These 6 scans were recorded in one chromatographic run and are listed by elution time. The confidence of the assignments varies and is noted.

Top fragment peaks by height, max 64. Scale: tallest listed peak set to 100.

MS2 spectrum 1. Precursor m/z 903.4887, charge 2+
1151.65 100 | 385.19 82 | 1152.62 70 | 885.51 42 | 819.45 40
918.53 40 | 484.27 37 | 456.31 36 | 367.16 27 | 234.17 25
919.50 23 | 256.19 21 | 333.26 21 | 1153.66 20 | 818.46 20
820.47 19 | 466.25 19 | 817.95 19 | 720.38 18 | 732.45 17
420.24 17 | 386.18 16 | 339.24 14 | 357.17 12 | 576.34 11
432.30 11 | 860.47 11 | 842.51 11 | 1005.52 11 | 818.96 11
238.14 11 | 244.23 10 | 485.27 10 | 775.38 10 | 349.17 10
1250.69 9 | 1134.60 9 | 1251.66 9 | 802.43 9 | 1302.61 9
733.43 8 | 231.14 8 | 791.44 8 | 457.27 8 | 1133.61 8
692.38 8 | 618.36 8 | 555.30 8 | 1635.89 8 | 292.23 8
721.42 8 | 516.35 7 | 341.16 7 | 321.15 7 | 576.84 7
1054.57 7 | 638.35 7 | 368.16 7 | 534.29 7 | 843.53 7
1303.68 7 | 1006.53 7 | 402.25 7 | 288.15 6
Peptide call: AVPGTEVPGHKNWVVSK via the M+1 peak, probability 99%
Ion assignments:
1151.65 100 [y10] | 385.19 82 [n/a] | 1152.62 70 [y10 isotope] | 885.51 42 [n/a] | 819.45 40 [n/a]
918.53 40 [n/a] | 484.27 37 [n/a] | 456.31 36 [n/a] | 367.16 27 [n/a] | 234.17 25 [y2]
919.50 23 [n/a] | 256.19 21 [n/a] | 333.26 21 [y3] | 1153.66 20 [n/a] | 818.46 20 [n/a]
820.47 19 [n/a] | 466.25 19 [n/a] | 817.95 19 [y15++] | 720.38 18 [n/a] | 732.45 17 [y6]
420.24 17 [n/a] | 386.18 16 [n/a] | 339.24 14 [n/a] | 357.17 12 [n/a] | 576.34 11 [y10++]
432.30 11 [y4] | 860.47 11 [y7] | 842.51 11 [y7-H2O] | 1005.52 11 [n/a] | 818.96 11 [n/a]
238.14 11 [n/a] | 244.23 10 [n/a] | 485.27 10 [n/a] | 775.38 10 [n/a] | 349.17 10 [n/a]
1250.69 9 [y11] | 1134.60 9 [y10-NH3] | 1251.66 9 [n/a] | 802.43 9 [n/a] | 1302.61 9 [n/a]
733.43 8 [n/a] | 231.14 8 [n/a] | 791.44 8 [n/a] | 457.27 8 [n/a] | 1133.61 8 [y10-H2O]
692.38 8 [n/a] | 618.36 8 [y5] | 555.30 8 [b6] | 1635.89 8 [n/a] | 292.23 8 [n/a]
721.42 8 [n/a] | 516.35 7 [n/a] | 341.16 7 [n/a] | 321.15 7 [n/a] | 576.84 7 [n/a]
1054.57 7 [y9] | 638.35 7 [n/a] | 368.16 7 [n/a] | 534.29 7 [n/a] | 843.53 7 [n/a]
1303.68 7 [n/a] | 1006.53 7 [n/a] | 402.25 7 [n/a] | 288.15 6 [n/a]

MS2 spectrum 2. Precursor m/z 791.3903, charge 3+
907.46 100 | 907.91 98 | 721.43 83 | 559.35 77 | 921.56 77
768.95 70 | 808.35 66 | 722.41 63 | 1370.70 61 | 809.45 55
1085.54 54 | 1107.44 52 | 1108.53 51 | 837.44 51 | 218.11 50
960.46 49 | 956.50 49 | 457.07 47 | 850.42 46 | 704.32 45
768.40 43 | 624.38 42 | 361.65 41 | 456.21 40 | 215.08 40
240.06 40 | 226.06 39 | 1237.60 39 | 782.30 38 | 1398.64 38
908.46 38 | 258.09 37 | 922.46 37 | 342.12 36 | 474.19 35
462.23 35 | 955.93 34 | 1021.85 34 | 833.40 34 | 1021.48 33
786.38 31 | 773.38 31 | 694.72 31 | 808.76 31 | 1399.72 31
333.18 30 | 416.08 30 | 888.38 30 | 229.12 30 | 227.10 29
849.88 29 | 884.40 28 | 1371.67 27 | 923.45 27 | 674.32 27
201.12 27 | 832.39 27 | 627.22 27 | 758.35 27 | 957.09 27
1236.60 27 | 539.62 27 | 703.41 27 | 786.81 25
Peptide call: IETGVRQGDEVS[Formyl]VHYDPMIAK, probability 30%
Ion assignments:
907.46 100 [b16++] | 907.91 98 [n/a] | 721.43 83 [n/a] | 559.35 77 [y5] | 921.56 77 [n/a]
768.95 70 [n/a] | 808.35 66 [n/a] | 722.41 63 [n/a] | 1370.70 61 [n/a] | 809.45 55 [n/a]
1085.54 54 [b10] | 1107.44 52 [n/a] | 1108.53 51 [n/a] | 837.44 51 [y7] | 218.11 50 [y2]
960.46 49 [n/a] | 956.50 49 [b9] | 457.07 47 [n/a] | 850.42 46 [n/a] | 704.32 45 [n/a]
768.40 43 [b14++] | 624.38 42 [n/a] | 361.65 41 [n/a] | 456.21 40 [n/a] | 215.08 40 [a2]
240.06 40 [n/a] | 226.06 39 [n/a] | 1237.60 39 [n/a] | 782.30 38 [n/a] | 1398.64 38 [b13]
908.46 38 [n/a] | 258.09 37 [n/a] | 922.46 37 [n/a] | 342.12 36 [n/a] | 474.19 35 [n/a]
462.23 35 [y4] | 955.93 34 [b17++] | 1021.85 34 [b18++] | 833.40 34 [n/a] | 1021.48 33 [n/a]
786.38 31 [n/a] | 773.38 31 [n/a] | 694.72 31 [n/a] | 808.76 31 [n/a] | 1399.72 31 [b13 isotope]
333.18 30 [n/a] | 416.08 30 [n/a] | 888.38 30 [n/a] | 229.12 30 [n/a] | 227.10 29 [n/a]
849.88 29 [b15++ or y15-H2O++] | 884.40 28 [n/a] | 1371.67 27 [n/a] | 923.45 27 [n/a] | 674.32 27 [y6]
201.12 27 [y2-NH3 or b4++] | 832.39 27 [n/a] | 627.22 27 [n/a] | 758.35 27 [n/a] | 957.09 27 [n/a]
1236.60 27 [n/a] | 539.62 27 [n/a] | 703.41 27 [n/a] | 786.81 25 [n/a]

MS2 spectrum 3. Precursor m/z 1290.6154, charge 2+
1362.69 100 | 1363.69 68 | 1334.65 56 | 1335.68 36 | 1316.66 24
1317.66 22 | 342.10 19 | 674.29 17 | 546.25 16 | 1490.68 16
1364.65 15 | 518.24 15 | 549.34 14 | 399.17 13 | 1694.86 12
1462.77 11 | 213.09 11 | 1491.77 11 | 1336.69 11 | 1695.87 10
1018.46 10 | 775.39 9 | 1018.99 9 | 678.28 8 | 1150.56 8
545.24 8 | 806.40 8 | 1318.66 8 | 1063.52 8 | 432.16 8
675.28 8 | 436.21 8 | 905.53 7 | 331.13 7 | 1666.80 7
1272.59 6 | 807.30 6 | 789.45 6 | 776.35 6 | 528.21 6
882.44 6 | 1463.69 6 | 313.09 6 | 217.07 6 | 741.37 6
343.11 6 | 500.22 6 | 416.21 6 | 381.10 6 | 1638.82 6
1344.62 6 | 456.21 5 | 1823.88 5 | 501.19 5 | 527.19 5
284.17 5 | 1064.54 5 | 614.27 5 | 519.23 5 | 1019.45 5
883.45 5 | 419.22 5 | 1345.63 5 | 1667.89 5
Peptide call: ITSENPDEGFKPS[Formyl]SGTVQELNFR, probability 40%; ITSENPDEGFK[Formyl]PSSGTVQELNFR, probability 40%; ITSENPDEGFKPSS[Formyl]GTVQELNFR, probability 5%
These differ only in where the modification sits.
Ion assignments for the leading candidate:
1362.69 100 [y12] | 1363.69 68 [y12 isotope] | 1334.65 56 [n/a] | 1335.68 36 [n/a] | 1316.66 24 [n/a]
1317.66 22 [n/a] | 342.10 19 [n/a] | 674.29 17 [n/a] | 546.25 16 [n/a] | 1490.68 16 [y13]
1364.65 15 [n/a] | 518.24 15 [n/a] | 549.34 14 [y4] | 399.17 13 [n/a] | 1694.86 12 [y15]
1462.77 11 [n/a] | 213.09 11 [n/a] | 1491.77 11 [y13 isotope] | 1336.69 11 [n/a] | 1695.87 10 [y15 isotope]
1018.46 10 [y18++] | 775.39 9 [n/a] | 1018.99 9 [n/a] | 678.28 8 [y5] | 1150.56 8 [y10]
545.24 8 [b5] | 806.40 8 [y6] | 1318.66 8 [n/a] | 1063.52 8 [y9] | 432.16 8 [n/a]
675.28 8 [n/a] | 436.21 8 [y3] | 905.53 7 [y7] | 331.13 7 [n/a] | 1666.80 7 [n/a]
1272.59 6 [n/a] | 807.30 6 [n/a] | 789.45 6 [y6-NH3] | 776.35 6 [n/a] | 528.21 6 [b5-NH3]
882.44 6 [n/a] | 1463.69 6 [n/a] | 313.09 6 [n/a] | 217.07 6 [n/a] | 741.37 6 [n/a]
343.11 6 [n/a] | 500.22 6 [n/a] | 416.21 6 [n/a] | 381.10 6 [n/a] | 1638.82 6 [n/a]
1344.62 6 [y12-H2O] | 456.21 5 [n/a] | 1823.88 5 [y16] | 501.19 5 [n/a] | 527.19 5 [b5-H2O]
284.17 5 [b3-H2O] | 1064.54 5 [y9 isotope] | 614.27 5 [a6] | 519.23 5 [n/a] | 1019.45 5 [n/a]
883.45 5 [n/a] | 419.22 5 [y3-NH3] | 1345.63 5 [n/a] | 1667.89 5 [n/a]

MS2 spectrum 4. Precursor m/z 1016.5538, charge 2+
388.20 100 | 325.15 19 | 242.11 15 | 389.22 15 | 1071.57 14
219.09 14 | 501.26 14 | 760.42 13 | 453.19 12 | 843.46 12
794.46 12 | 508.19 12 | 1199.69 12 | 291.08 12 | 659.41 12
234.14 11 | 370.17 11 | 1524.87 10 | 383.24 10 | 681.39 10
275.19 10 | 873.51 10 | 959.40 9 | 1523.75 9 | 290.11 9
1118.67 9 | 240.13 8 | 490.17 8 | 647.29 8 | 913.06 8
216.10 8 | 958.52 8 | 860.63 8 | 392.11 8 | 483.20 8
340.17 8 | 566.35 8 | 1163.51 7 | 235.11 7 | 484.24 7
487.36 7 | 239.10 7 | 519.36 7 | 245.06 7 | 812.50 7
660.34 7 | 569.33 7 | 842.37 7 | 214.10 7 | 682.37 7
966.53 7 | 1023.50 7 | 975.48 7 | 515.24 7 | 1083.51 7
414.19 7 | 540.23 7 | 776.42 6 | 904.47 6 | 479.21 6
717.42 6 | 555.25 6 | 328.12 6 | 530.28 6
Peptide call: AFMGTPVQKLDLAGTLPGSK via the M+1 peak, probability 99%
Ion assignments:
388.20 100 [y4] | 325.15 19 [n/a] | 242.11 15 [n/a] | 389.22 15 [n/a] | 1071.57 14 [y11]
219.09 14 [b2] | 501.26 14 [y5] | 760.42 13 [n/a] | 453.19 12 [n/a] | 843.46 12 [y9]
794.46 12 [n/a] | 508.19 12 [b5] | 1199.69 12 [y12] | 291.08 12 [y3] | 659.41 12 [y7]
234.14 11 [y2] | 370.17 11 [y4-H2O] | 1524.87 10 [y15 isotope] | 383.24 10 [n/a] | 681.39 10 [n/a]
275.19 10 [n/a] | 873.51 10 [n/a] | 959.40 9 [n/a] | 1523.75 9 [y15] | 290.11 9 [n/a]
1118.67 9 [n/a] | 240.13 8 [n/a] | 490.17 8 [b5-H2O] | 647.29 8 [n/a] | 913.06 8 [n/a]
216.10 8 [y2-H2O] | 958.52 8 [y10] | 860.63 8 [n/a] | 392.11 8 [n/a] | 483.20 8 [y5-H2O]
340.17 8 [n/a] | 566.35 8 [n/a] | 1163.51 7 [n/a] | 235.11 7 [n/a] | 484.24 7 [n/a]
487.36 7 [n/a] | 239.10 7 [n/a] | 519.36 7 [n/a] | 245.06 7 [n/a] | 812.50 7 [n/a]
660.34 7 [n/a] | 569.33 7 [n/a] | 842.37 7 [n/a] | 214.10 7 [n/a] | 682.37 7 [n/a]
966.53 7 [n/a] | 1023.50 7 [n/a] | 975.48 7 [n/a] | 515.24 7 [n/a] | 1083.51 7 [n/a]
414.19 7 [n/a] | 540.23 7 [n/a] | 776.42 6 [n/a] | 904.47 6 [n/a] | 479.21 6 [n/a]
717.42 6 [n/a] | 555.25 6 [n/a] | 328.12 6 [n/a] | 530.28 6 [n/a]

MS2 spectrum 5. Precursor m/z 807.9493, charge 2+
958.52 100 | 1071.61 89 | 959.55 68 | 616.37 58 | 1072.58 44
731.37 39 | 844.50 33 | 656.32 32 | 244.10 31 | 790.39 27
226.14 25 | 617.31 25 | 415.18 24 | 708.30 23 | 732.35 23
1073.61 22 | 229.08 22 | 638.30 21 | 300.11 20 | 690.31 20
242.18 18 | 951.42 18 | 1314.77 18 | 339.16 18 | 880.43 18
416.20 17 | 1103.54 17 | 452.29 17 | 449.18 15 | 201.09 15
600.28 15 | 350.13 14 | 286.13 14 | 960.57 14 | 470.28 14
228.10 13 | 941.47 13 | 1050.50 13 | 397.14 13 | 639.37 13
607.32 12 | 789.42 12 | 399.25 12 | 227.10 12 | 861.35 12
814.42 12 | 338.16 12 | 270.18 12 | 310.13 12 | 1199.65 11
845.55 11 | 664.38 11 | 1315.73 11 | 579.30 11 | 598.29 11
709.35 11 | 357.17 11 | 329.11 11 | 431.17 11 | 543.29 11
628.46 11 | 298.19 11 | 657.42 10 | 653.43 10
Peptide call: ADLDKLNIDSIIQR via the M+1 peak, probability 99%
Ion assignments:
958.52 100 [y8] | 1071.61 89 [y9] | 959.55 68 [y8 isotope] | 616.37 58 [y5] | 1072.58 44 [y9 isotope]
731.37 39 [y6] | 844.50 33 [y7] | 656.32 32 [b6] | 244.10 31 [n/a] | 790.39 27 [n/a]
226.14 25 [n/a] | 617.31 25 [y5 isotope] | 415.18 24 [b4] | 708.30 23 [n/a] | 732.35 23 [y6 isotope]
1073.61 22 [n/a] | 229.08 22 [n/a] | 638.30 21 [b6-H2O] | 300.11 20 [b3] | 690.31 20 [n/a]
242.18 18 [n/a] | 951.42 18 [n/a] | 1314.77 18 [y11] | 339.16 18 [n/a] | 880.43 18 [n/a]
416.20 17 [n/a] | 1103.54 17 [n/a] | 452.29 17 [n/a] | 449.18 15 [n/a] | 201.09 15 [n/a]
600.28 15 [n/a] | 350.13 14 [n/a] | 286.13 14 [y2-NH3] | 960.57 14 [n/a] | 470.28 14 [n/a]
228.10 13 [n/a] | 941.47 13 [y8-NH3] | 1050.50 13 [n/a] | 397.14 13 [b4-H2O] | 639.37 13 [n/a]
607.32 12 [n/a] | 789.42 12 [n/a] | 399.25 12 [y3-NH3] | 227.10 12 [n/a] | 861.35 12 [n/a]
814.42 12 [n/a] | 338.16 12 [n/a] | 270.18 12 [n/a] | 310.13 12 [n/a] | 1199.65 11 [y10]
845.55 11 [y7 isotope] | 664.38 11 [n/a] | 1315.73 11 [y11 isotope] | 579.30 11 [n/a] | 598.29 11 [n/a]
709.35 11 [n/a] | 357.17 11 [n/a] | 329.11 11 [n/a] | 431.17 11 [n/a] | 543.29 11 [b5]
628.46 11 [n/a] | 298.19 11 [n/a] | 657.42 10 [b6 isotope] | 653.43 10 [n/a]

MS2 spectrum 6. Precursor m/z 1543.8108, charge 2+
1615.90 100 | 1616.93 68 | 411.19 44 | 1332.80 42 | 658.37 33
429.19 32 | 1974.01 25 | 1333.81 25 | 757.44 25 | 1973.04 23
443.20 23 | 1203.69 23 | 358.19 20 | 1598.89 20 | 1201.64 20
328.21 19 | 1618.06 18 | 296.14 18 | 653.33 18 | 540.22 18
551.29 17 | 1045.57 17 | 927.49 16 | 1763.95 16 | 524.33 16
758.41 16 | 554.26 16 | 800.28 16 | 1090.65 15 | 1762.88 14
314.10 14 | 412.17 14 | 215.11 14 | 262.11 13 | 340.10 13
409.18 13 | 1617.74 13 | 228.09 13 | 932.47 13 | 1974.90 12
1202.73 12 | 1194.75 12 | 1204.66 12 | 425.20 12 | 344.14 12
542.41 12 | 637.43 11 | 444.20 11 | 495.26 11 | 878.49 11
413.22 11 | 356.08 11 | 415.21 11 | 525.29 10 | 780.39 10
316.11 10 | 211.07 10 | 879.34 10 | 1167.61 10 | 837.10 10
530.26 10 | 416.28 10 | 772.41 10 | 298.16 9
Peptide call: LDVTIEPSEEPLFPADELYGIVGANLKR via the M+1 peak, probability 99%
Ion assignments:
1615.90 100 [y15] | 1616.93 68 [y15 isotope] | 411.19 44 [b4-H2O] | 1332.80 42 [y12] | 658.37 33 [y6]
429.19 32 [b4] | 1974.01 25 [y18 isotope] | 1333.81 25 [y12 isotope] | 757.44 25 [y7] | 1973.04 23 [y18]
443.20 23 [n/a] | 1203.69 23 [y11] | 358.19 20 [n/a] | 1598.89 20 [y15-NH3] | 1201.64 20 [n/a]
328.21 19 [b3] | 1618.06 18 [n/a] | 296.14 18 [n/a] | 653.33 18 [b6-H2O] | 540.22 18 [n/a]
551.29 17 [n/a] | 1045.57 17 [n/a] | 927.49 16 [y9] | 1763.95 16 [y16 isotope] | 524.33 16 [b5-H2O]
758.41 16 [y7 isotope] | 554.26 16 [n/a] | 800.28 16 [n/a] | 1090.65 15 [y10] | 1762.88 14 [y16]
314.10 14 [n/a] | 412.17 14 [b4-H2O isotope] | 215.11 14 [n/a] | 262.11 13 [n/a] | 340.10 13 [n/a]
409.18 13 [n/a] | 1617.74 13 [n/a] | 228.09 13 [n/a] | 932.47 13 [n/a] | 1974.90 12 [n/a]
1202.73 12 [n/a] | 1194.75 12 [n/a] | 1204.66 12 [y11 isotope] | 425.20 12 [n/a] | 344.14 12 [n/a]
542.41 12 [b5] | 637.43 11 [n/a] | 444.20 11 [n/a] | 495.26 11 [n/a] | 878.49 11 [n/a]
413.22 11 [n/a] | 356.08 11 [n/a] | 415.21 11 [n/a] | 525.29 10 [n/a] | 780.39 10 [n/a]
316.11 10 [n/a] | 211.07 10 [b2-H2O] | 879.34 10 [n/a] | 1167.61 10 [n/a] | 837.10 10 [n/a]
530.26 10 [y4] | 416.28 10 [y3] | 772.41 10 [n/a] | 298.16 9 [n/a]

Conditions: The sample was obtained from Homo sapiens. Sample details: strain: HEK293A; material: cells; genotype: co-transfected NTD-RRP1B and CTD-PP1g split TurboID; treatment: biotin labeling; time: 4 h biotin labeling; extract: streptavidin affinity purification, on-bead digestion. The digest was prepared with trypsin. These are HCD spectra acquired on LTQ Orbitrap. Fragment masses are of low resolution, good to about 0.5 m/z.